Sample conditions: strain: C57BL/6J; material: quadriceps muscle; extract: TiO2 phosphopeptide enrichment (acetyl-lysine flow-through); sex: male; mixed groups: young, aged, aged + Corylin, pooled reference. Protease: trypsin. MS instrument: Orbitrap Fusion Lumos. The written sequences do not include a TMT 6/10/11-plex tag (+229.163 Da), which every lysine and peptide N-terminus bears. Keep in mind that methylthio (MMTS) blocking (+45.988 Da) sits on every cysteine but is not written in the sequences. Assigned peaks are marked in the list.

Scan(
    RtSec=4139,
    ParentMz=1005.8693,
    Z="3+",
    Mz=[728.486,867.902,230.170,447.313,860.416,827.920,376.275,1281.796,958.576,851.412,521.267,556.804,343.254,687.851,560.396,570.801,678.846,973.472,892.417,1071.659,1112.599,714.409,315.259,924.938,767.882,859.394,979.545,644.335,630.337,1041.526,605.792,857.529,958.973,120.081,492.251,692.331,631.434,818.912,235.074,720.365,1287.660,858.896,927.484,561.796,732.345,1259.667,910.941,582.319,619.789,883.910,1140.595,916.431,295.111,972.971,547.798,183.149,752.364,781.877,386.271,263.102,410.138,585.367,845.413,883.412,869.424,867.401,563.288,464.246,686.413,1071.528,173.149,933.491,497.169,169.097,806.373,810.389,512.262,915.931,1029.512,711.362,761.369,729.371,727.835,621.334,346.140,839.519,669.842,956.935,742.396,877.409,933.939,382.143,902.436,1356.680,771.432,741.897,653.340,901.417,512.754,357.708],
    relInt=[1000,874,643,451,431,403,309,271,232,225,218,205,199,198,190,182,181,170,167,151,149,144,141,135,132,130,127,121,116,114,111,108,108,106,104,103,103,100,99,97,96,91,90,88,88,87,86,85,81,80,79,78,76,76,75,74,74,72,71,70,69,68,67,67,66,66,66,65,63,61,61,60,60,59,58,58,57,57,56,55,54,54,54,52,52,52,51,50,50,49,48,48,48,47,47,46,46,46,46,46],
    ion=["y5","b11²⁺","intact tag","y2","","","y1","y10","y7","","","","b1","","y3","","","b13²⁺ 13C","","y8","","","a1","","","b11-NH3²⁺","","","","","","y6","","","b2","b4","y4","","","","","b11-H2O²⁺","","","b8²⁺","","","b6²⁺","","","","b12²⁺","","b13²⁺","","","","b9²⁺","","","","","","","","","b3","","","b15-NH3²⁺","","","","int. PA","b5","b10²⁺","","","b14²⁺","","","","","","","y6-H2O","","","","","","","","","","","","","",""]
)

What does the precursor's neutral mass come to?
The calculation (m/z − 1.00728) × 3 returns 3014.586 Da.

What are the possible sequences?
ICAENKY(+79.97)GVGDPILTEPAIAK, probability 0.99